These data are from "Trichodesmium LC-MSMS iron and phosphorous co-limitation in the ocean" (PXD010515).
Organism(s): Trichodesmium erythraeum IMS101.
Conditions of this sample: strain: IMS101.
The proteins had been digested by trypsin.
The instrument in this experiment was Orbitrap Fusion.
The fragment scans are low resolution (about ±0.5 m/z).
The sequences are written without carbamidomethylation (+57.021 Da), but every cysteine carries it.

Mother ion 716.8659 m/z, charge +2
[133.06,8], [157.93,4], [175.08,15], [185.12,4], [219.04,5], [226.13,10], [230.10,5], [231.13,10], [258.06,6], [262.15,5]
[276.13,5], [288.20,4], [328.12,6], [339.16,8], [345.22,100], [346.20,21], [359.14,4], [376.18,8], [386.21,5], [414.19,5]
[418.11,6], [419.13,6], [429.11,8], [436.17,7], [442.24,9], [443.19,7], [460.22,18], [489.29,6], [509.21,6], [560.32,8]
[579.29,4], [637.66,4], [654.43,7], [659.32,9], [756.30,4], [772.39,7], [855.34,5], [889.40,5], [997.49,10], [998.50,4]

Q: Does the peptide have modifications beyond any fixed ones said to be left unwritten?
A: No modification to report.

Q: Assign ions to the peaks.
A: y2 +DK (262.15) | y3 +N (376.18) | y4 +I (489.29) | y5 +A (560.32) | y6 +V (659.32) | y7 +I (772.39) | y9 +PQ (997.49) | y10++ +C (579.29) | b2 +QF (276.13) | b3 +C (436.17) | y3-NH3 (359.14) | b2-H2O (258.06) | b3-H2O (418.11) | b3-NH3 (419.13) | b6-H2O (756.30) | b7-H2O (855.34) | y8-H2O++ or y8-NH3++ (442.24) | y9 13C (998.50)

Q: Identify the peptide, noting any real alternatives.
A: QFCPQIVAINDK
ID confidence: firm

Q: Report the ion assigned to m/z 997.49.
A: Peak m/z 997.49 -> y9: the last 9 residues (PQIVAINDK), charge 1+.

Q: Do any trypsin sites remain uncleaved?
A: Count: 0.